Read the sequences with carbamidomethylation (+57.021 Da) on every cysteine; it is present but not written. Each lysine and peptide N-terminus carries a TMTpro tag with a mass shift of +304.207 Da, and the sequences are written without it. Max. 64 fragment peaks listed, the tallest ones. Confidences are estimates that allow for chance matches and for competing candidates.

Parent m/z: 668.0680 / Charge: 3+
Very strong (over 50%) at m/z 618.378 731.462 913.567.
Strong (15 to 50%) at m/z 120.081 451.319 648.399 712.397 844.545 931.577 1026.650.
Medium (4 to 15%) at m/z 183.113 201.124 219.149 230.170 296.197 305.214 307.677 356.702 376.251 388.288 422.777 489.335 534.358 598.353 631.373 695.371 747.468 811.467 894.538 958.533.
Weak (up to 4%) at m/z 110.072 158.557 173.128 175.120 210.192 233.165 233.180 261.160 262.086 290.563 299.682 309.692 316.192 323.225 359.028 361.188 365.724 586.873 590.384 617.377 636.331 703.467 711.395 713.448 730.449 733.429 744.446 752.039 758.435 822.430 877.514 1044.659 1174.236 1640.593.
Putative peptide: ALEILSLFVNM[+15.9949]K
Reliability: 99%
Elemental formula: C80[13C]14H158N16[15N]4O24S
Calculated mass: 2001.1830 Da
Error: -0.4 ppm
Bond coverage: 11 of 11
Observed mass: 2001.182 Da
Assignments: 913.57 [b6-H2O] | 731.46 [b4] | 618.38 [b3] | 931.58 [b6] | 451.32 [y1] | 712.40 [y3] | 120.08 [F immonium] | 648.40 [y3-CH4SO] | 1026.65 [b7-H2O] | 844.55 [b5] | 747.47 [y4-CH4SO] | 598.35 [y2] | 489.34 [b2] | 183.11 [LS-H2O internal] | 356.70 [y3++] | 811.47 [y4] | 376.25 [b1] | 894.54 [y5-CH4SO] | 534.36 [y2-CH4SO] | 305.21 [cleaved tag] | 695.37 [y3-NH3] | 958.53 [y5] | 201.12 [LS internal] | 590.38 [a3] | 1044.66 [b7] | 262.09 [NM[+15.9949] internal] | 713.45 [b4-H2O] | 703.47 [a4] | 173.13 [LS-CO internal] | 233.17 [LF-CO internal] | 299.68 [y2++] | 261.16 [LF internal] | 361.19 [FVN internal]

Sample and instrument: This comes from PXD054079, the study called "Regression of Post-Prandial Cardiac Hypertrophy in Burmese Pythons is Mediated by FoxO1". Sample origin: Python bivittatus. Conditions of this sample: material: heart ventricle tissue; mixed: pooled feeding timepoints (TMT multiplex). The proteins underwent trypsin digestion. Data were collected on Q Exactive HF-X. Where isotope peaks gave a fragment's charge, it was converted to its singly charged m/z.